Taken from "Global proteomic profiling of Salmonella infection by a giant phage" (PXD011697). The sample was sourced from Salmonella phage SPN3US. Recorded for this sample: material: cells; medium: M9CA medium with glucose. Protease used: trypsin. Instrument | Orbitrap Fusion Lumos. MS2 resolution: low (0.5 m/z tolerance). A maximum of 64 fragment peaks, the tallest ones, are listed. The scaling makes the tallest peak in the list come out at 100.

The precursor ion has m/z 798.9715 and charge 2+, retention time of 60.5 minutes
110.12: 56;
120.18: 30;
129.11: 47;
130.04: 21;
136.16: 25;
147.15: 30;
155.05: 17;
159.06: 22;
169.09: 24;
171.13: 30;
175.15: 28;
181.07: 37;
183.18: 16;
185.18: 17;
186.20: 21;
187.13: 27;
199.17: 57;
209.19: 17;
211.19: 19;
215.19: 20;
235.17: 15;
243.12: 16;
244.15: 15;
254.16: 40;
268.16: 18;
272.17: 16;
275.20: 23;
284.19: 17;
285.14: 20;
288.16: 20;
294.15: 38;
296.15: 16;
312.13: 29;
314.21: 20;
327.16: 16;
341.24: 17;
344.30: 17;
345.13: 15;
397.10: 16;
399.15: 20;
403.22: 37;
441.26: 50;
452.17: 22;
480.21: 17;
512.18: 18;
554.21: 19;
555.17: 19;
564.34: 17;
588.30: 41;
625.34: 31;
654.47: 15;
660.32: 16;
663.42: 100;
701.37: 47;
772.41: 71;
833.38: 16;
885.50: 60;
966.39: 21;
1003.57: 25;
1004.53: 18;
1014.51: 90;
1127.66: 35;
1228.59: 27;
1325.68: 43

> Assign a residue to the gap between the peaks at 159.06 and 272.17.
The gap amounts to 113.11; the matching residue is leucine or isoleucine (L/I) at residue mass 113.08.

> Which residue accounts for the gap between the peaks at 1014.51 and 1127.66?
gap=113.15; residue=leucine or isoleucine (L/I); residue mass=113.08

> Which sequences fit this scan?
ASLPTIELALK(cam)QGAK
Probability: 90%

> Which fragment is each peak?
y1-18 129.11; y1 147.15; b2 159.06; b3-18 254.16; b3 272.17; y3 275.20; a4 341.24; y4 403.22; b5-18 452.17; y10^2+ 564.34; y5 588.30; y12-18^2+ 654.47; y12^2+ 663.42; y6 701.37; y7 772.41; y8 885.50; y9 1014.51; y10 1127.66; y11 1228.59; y12 1325.68

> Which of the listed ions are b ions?
b2 and b3.

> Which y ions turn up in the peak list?
y1, y3, y4, y5, y6, y7, y8, y9, y10, y11 and y12.

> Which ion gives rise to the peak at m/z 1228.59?
Assignment for m/z 1228.59: y11, i.e. the last 11 residues (TIELALKQGAK), charge 1+.